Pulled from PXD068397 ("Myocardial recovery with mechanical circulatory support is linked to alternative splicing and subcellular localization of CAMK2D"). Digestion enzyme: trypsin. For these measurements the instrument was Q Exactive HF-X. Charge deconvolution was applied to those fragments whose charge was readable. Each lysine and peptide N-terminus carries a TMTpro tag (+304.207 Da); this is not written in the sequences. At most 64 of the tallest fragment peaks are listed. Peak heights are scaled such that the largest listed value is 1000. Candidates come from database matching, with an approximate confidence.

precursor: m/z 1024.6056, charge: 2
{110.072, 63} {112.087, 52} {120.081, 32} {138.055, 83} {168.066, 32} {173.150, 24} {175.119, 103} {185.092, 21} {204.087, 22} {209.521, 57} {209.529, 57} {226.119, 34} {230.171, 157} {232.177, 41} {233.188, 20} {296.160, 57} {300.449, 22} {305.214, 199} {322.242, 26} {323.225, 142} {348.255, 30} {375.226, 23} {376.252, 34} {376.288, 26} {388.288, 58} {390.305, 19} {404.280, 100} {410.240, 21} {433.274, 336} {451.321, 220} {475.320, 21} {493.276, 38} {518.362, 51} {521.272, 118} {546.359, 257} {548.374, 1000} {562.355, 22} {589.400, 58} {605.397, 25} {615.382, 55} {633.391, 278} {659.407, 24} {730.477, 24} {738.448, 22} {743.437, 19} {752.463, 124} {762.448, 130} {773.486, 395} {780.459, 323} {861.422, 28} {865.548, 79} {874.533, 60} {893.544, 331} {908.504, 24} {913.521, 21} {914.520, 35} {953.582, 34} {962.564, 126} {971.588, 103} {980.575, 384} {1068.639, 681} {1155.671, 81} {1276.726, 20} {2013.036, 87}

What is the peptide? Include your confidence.
  QLSFISPPTPQPK	very high, 99%

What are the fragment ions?
120.08 F immonium | 185.09 internal SP | 226.12 internal PQ | 296.16 internal PPT | 305.21 whole tag | 433.27 b1 | 451.32 y1 | 518.36 a2 | 521.27 internal PPTPQ | 546.36 b2 | 548.37 y2 | 605.40 a3 | 615.38 b3-H2O | 633.39 b3 | 659.41 y3-NH3 | 752.46 a4 | 762.45 b4-H2O | 773.49 y4 | 780.46 b4 | 865.55 a5 | 874.53 y5 | 893.54 b5 | 953.58 y6-H2O | 962.56 b6-H2O | 971.59 y6 | 980.58 b6 | 1068.64 y7 | 1155.67 y8

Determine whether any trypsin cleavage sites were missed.
None.